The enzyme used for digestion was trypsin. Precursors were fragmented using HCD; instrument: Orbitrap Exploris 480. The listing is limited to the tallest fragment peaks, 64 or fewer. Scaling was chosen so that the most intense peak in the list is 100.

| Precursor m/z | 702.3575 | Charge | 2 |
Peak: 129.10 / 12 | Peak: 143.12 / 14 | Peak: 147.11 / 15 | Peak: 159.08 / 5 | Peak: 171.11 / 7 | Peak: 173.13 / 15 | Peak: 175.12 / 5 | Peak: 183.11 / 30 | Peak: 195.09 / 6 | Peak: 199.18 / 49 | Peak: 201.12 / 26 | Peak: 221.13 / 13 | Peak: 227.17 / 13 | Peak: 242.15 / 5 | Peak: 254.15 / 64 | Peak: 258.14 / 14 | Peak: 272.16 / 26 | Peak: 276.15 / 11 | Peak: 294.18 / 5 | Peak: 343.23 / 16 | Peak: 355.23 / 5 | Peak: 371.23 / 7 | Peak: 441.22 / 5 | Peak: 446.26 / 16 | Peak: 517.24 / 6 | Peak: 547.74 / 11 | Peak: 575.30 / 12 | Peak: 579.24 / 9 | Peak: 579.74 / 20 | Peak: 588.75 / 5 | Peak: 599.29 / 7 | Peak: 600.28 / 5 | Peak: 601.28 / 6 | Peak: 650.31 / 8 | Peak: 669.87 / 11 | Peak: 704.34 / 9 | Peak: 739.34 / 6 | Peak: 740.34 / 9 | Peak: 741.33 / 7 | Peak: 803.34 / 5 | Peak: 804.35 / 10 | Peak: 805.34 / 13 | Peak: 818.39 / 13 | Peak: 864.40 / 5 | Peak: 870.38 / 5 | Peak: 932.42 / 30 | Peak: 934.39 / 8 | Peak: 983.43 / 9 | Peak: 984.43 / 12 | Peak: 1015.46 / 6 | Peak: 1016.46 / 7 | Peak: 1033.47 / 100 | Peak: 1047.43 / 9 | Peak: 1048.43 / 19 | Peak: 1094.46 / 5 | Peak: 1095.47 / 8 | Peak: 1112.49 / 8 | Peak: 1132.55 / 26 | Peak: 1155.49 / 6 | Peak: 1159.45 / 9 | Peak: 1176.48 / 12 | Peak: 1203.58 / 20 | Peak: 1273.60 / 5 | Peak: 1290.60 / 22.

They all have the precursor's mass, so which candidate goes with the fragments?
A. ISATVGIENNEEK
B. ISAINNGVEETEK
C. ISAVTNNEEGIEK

Candidate C.

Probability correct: 0.99
Labelled peaks:
* 147.11 = y1
* 276.15 = y2
* 446.26 = y4
* 575.30 = y5
* 704.34 = y6
* 818.39 = y7
* 932.42 = y8
* 1033.47 = y9
* 517.24 = y9^2
* 1132.55 = y10
* 1203.58 = y11
* 1290.60 = y12
* 201.12 = b2
* 272.16 = b3
* 371.23 = b4
* 1015.46 = b10
* 129.10 = y1-18
* 258.14 = y2-18
* 183.11 = b2-18
* 254.15 = b3-18
* 173.13 = a2
* 343.23 = a4
* 143.12 = internal AV-28
* 159.08 = internal SA
* 171.11 = internal AV